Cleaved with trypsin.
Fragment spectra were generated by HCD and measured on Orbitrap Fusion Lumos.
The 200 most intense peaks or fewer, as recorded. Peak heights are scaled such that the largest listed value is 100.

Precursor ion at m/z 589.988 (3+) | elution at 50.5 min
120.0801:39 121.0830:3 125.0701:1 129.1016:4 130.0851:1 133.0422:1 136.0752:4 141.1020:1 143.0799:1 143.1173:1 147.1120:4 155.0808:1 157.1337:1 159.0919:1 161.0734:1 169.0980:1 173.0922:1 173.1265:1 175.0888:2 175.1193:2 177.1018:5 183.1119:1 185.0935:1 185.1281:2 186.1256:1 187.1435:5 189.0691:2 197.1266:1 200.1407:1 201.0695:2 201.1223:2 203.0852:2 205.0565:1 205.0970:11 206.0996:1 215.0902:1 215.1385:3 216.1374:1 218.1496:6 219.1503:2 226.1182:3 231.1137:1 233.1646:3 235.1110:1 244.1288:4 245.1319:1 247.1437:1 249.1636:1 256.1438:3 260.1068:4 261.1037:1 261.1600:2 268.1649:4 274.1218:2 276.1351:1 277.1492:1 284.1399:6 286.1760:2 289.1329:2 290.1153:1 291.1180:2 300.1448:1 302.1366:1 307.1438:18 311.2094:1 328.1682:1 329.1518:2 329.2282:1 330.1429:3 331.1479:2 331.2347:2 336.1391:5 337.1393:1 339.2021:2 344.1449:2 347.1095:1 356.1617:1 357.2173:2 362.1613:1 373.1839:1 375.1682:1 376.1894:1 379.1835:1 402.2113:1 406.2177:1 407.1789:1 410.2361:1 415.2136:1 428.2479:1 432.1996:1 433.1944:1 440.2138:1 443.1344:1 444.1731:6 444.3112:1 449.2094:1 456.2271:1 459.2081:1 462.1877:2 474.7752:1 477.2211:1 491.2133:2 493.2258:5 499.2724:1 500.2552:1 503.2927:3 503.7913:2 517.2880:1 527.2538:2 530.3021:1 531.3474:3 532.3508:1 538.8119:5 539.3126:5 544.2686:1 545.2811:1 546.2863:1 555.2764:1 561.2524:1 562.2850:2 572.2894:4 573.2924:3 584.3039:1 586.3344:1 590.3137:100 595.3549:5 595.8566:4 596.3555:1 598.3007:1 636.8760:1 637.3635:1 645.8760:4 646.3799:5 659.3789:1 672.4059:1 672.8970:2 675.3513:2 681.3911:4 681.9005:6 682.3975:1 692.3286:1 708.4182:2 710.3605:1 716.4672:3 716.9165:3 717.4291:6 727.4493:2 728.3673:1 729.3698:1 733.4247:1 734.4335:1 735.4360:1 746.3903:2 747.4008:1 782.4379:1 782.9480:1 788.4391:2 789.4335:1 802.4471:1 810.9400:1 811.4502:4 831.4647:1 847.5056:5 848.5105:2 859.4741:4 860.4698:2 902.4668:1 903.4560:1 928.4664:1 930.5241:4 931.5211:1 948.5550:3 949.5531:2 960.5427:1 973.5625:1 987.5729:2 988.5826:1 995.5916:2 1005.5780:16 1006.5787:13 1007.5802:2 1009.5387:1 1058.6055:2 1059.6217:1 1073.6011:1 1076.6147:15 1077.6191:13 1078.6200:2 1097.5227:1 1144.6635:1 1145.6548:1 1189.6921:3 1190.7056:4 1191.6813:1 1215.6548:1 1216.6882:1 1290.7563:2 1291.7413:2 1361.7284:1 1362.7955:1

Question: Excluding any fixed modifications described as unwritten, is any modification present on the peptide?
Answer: Yes; carbamidomethylation on K12.

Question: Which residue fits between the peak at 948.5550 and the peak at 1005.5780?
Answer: Between the peaks lies a gap of 57.0230, matching glycine (G), for which the residue mass is 57.0215.

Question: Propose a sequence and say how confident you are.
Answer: FGMAATLAGTMK[Carbamidomethyl]SLIAK [90%]

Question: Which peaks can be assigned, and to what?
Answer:
- 147.11: y1 +K
- 218.15: y2 +A
- 331.23: y3 +I
- 444.31: y4 +L
- 531.35: y5 +S
- 716.47: y6 +K[Carbamidomethyl]
- 847.51: y7 +M
- 948.56: y8 +T
- 474.78: y8 2+
- 1005.58: y9 +G
- 503.29: y9 2+
- 1076.61: y10 +A
- 538.81: y10 2+
- 1189.69: y11 +L
- 595.35: y11 2+
- 1290.76: y12 +T
- 645.88: y12 2+
- 681.39: y13 2+ +A
- 716.92: y14 2+ +A
- 782.44: y15 2+ +M
- 810.94: y16 2+ +G
- 205.10: b2 +FG
- 336.14: b3 +M
- 407.18: b4 +A
- 129.10: y1-H2O
- 130.09: y1-NH3
- 200.14: y2-H2O
- 201.12: y2-NH3
- 987.57: y9-H2O
- 1058.61: y10-H2O
- 530.30: y10-NH3 2+
- 636.88: y12-H2O 2+
- 637.36: y12-NH3 2+
- 561.25: b6-H2O
- 710.36: b14-H2O 2+
- 177.10: a2
- 584.30: precursor-NH3 3+
- 143.08: int AA
- 155.08: int AT-H2O
- 157.13: int LA-CO
- 161.07: int GM-CO
- 173.09: int AT
- 175.09: int MA-CO
- 185.13: int LA
- 187.14: int TL-CO
- 189.07: int GM
- 197.13: int TL-H2O
- 203.09: int MA
- 215.14: int TL
- 226.12: int AAT-H2O
- 244.13: int AAT
- 260.11: int GMA
- 268.16: int ATL-H2O
- 274.12: int MAA
- 286.18: int ATL
- 290.12: int GTM
- 375.17: int MAAT
- 120.08: F immonium
- 121.08: F immonium isotope
- 206.10: b2 isotope
- 219.15: y2 isotope
- 245.13: int AAT isotope
- 337.14: b3 isotope
- 503.79: y9 2+ isotope
- 532.35: y5 isotope
- 539.31: y10 2+ isotope
- 595.86: y11 2+ isotope
- 596.36: y11 2+ 2nd isotope
- 646.38: y12 2+ isotope
- 848.51: y7 isotope
- 949.55: y8 isotope
- 988.58: y9-H2O isotope
- 1006.58: y9 isotope
- 1007.58: y9 2nd isotope
- 1077.62: y10 isotope
- 1078.62: y10 2nd isotope
- 1190.71: y11 isotope

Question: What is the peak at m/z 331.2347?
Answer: m/z 331.2347 is y3: the last 3 residues (IAK), charge 1+.